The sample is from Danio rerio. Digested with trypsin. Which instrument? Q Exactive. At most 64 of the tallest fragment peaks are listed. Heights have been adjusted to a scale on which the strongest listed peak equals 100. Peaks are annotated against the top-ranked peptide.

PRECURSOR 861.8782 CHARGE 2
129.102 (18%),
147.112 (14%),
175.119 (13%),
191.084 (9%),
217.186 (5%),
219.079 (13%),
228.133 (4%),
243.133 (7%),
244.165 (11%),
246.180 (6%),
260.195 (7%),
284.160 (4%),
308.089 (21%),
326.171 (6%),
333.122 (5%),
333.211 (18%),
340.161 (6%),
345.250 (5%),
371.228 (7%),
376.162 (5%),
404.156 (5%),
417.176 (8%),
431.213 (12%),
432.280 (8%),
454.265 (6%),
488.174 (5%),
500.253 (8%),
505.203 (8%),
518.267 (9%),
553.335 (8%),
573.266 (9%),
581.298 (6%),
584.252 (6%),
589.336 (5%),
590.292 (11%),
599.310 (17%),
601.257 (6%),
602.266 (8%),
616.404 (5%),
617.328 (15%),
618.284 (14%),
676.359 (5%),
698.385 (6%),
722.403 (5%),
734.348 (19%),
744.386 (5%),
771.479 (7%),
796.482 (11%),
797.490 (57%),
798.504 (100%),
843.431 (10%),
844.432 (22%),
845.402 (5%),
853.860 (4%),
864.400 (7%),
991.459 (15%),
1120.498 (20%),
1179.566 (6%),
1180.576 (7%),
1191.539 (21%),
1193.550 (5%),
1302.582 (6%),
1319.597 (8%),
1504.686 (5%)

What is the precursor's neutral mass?
1721.742 Da, i.e. (m/z − 1.00728) × 2.

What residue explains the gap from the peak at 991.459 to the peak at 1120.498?
The residue matching the gap of 129.039 is glutamate (E), residue mass 129.043.

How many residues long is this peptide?
The peptide has 17 residues.

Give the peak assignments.
| m/z | ion |
|---|---|
| 175.12 | y1 |
| 734.35 | y7 |
| 991.46 | y9 |
| 1120.50 | y10 |
| 1191.54 | y11 |
| 1319.60 | y12 |
| 1504.69 | y15 |
| 219.08 | b2 |
| 333.12 | b4 |
| 404.16 | b5 |
| 1302.58 | y12-NH3 |
| 340.16 | b5-CH4SO |
| 191.08 | a2 |
| 376.16 | a5 |

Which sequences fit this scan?
M(ox)AGGAQAEQEGGTGTWR [high]